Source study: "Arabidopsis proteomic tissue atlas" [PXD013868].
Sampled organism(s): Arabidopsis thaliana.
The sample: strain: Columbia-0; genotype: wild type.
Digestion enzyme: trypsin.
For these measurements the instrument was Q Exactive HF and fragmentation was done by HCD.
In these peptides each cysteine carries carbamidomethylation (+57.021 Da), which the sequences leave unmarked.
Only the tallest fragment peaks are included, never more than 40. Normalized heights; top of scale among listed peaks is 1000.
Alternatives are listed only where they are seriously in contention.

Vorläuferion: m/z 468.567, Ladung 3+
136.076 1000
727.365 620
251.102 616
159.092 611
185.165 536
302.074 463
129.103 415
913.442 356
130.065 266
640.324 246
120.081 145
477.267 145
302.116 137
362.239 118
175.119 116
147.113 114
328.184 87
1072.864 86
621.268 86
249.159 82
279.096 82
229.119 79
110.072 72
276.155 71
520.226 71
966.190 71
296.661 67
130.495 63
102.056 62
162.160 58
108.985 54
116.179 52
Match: VLDYWSYDSKK
Probability: 99%
Lower-ranked matches: none in contention
PTMs: none; Molecular formula: C66H94N14O20; Theoretical neutral mass: 1402.6769 Da; Share of listed intensity explained: 71%; Backbone bonds with an ion: 7 of 10; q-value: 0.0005; Neutral mass: 1402.679 Da; Stretches of unproven order: V1-D3, S9-K10
Peak identities:
| m/z | ion |
|---|---|
| 147.113 | y1 +K |
| 362.239 | y3 +SK |
| 477.267 | y4 +D |
| 640.324 | y5 +Y |
| 727.365 | y6 +S |
| 913.442 | y7 +W |
| 328.184 | b3 +VLD |
| 129.103 | y1-H2O |
| 185.165 | a2 |
| 229.119 | internal LD |
| 251.102 | internal SY |
| 279.096 | internal DY |
| 136.076 | imm. Y |
| 159.092 | imm. W |